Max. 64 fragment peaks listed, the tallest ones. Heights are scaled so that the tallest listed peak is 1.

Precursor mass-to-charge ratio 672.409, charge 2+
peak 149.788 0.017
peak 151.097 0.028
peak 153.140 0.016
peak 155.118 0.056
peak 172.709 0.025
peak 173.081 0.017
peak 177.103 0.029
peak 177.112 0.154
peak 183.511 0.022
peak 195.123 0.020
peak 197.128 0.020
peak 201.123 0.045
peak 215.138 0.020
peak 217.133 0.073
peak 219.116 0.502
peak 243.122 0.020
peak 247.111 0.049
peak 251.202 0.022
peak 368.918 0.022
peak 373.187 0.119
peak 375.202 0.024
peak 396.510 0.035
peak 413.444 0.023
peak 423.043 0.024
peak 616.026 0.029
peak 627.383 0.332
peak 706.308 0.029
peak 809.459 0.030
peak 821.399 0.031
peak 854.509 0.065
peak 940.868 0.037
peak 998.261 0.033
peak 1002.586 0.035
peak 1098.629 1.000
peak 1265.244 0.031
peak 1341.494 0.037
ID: VM[+15.9949]KKLTLNPGVK
ID confidence: 50%
Could also be: none
Interpreted peaks: y6 627.383, b2 247.111, b3 375.202, b10 1098.629, a2 219.116, internal-LT-H2O 197.128, internal-LT 215.138

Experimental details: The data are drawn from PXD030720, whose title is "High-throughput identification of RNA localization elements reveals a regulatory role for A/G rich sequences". The sample under study is from Mus musculus. Experimental condition: material: RNA pull-down eluate from differentiated neuronal cell lysate; extract: desthiobiotinylated RNA affinity purification. The protein sample was treated with trypsin for digestion. The instrument in this experiment was Q Exactive HF. Multiply charged fragments may be listed at their singly charged m/z, since the data were charge-deconvoluted.